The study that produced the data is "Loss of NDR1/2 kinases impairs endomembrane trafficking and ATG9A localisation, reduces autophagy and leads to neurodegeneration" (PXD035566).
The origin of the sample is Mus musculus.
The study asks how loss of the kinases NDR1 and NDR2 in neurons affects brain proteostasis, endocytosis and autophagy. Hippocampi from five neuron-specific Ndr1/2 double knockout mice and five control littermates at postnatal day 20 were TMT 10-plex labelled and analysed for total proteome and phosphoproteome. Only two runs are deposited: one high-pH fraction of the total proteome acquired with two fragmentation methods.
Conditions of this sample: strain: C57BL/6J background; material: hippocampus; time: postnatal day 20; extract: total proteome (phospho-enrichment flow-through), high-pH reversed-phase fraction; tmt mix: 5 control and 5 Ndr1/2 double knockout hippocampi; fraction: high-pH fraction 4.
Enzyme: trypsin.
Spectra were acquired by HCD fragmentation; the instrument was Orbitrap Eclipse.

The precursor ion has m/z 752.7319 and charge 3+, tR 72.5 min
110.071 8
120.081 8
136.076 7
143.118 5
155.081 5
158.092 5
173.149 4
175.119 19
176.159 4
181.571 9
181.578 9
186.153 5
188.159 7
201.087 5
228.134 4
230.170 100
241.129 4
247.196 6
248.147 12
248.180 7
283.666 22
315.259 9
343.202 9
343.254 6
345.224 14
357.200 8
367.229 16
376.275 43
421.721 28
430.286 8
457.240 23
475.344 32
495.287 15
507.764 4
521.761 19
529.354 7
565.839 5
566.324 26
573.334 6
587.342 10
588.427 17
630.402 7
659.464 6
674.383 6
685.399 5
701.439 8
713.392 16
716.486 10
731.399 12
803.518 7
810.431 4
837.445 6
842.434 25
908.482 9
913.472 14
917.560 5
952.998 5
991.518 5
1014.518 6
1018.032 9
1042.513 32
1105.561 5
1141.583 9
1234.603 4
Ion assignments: {"imm. Y": 136.08, "y1-NH3": 158.09, "y1": 175.12, "tag ion": 230.17, "a1": 315.26, "b1": 343.25, "y3": 345.22, "b2": 430.29, "y4-NH3": 457.24, "b3": 529.35, "y5": 573.33, "b4": 630.40, "y6": 674.38, "b5": 701.44, "parent-CH4SO+++": 731.40, "y7": 837.45, "b13++": 842.43, "y8": 908.48, "y9-CH4SO": 991.52, "y10-CH4SO": 1105.56, "y11-CH4SO": 1234.60}
Possible peptides:
1) (tmt)-LSVTATRENM(ox)AYTVEGIR - high, 99%
Modified residues: a TMT 6/10/11-plex tag on the N-terminus and oxidation on M10
Chemical formula: C93[13C]4H163N26[15N]O32S
Monoisotopic mass: 2255.1783 Da
Backbone bonds with an ion: 11 of 17
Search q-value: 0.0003
Organism: Mus musculus
Measured neutral mass: 2255.174 Da
Residues whose order the peaks leave open: T6-M10, V14-E15, G16-I17